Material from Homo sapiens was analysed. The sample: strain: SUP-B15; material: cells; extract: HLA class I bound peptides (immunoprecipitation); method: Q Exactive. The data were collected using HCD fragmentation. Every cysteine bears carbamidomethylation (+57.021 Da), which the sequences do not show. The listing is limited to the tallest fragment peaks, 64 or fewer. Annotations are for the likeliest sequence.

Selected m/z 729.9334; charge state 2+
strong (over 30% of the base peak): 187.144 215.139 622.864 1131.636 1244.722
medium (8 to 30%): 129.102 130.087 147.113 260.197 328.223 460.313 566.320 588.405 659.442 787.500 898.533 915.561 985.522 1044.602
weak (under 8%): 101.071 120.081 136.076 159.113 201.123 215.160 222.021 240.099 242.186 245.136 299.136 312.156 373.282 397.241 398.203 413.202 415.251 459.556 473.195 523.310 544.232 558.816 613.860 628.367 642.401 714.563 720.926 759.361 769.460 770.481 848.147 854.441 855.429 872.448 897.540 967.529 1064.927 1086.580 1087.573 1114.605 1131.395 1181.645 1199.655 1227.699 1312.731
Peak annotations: y1 +K 147.113; y2 +L 260.197; y3 +L 373.282; y4 +S 460.313; y5 +K 588.405; y6 +A 659.442; y7 +Q 787.500; y8 +Q 915.561; y9 +E 1044.602; y10 +S 1131.636; y10(2+) 566.320; y11 +I 1244.722; y11(2+) 622.864; b2 +TI 215.139; b3 +I 328.223; b4 +S 415.251; b10 1086.580; b11 +L 1199.655; b12 +L 1312.731; y1-18 129.102; y1-17 130.087; y2-18 242.186; y7-17 770.481; y8-18 897.540; y8-17 898.533; y10-17 1114.605; y11-17 1227.699; y11-18(2+) 613.860; b4-18 397.241; b11-18 1181.645; a2 187.144; p-18(2+) 720.926; int IS 201.123; imm(Q) 101.071
Potential peptides:
  TIISEQQAKSLLK (prob. 99%)
PTMs: none; Chemical formula: C64H115N17O21; Calculated monoisotopic mass: 1457.8453 Da; Mass error: +4.7 ppm; Explained intensity: 87%; Cleavages seen: 11 of 12; Residues the ladder does not order: T1-I2